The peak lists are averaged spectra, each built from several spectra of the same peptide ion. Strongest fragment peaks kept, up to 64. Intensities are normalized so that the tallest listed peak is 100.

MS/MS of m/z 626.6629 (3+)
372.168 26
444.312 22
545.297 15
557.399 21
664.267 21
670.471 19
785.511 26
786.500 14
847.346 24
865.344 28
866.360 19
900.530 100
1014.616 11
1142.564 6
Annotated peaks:
- 444.312: y4
- 557.399: y5 +I
- 670.471: y6 +L
- 785.511: y7 +D
- 900.530: y8 +D
- 664.267: b5
- 865.344: b7 +NS
- 847.346: b7-H2O
- 372.168: LEE internal
- 866.360: b7 isotope
Best hit: EYLEENSLDDLIALLK
Conf.: very likely, 90%
Mods: none; Chemical formula: C84H136N18O30; Cleavages seen: 7 of 15; Stretches of unproven order: E1-E5, N6-S7, A13-K16

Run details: The sample analysed here came from Zea mays. Fragmentation used: CID.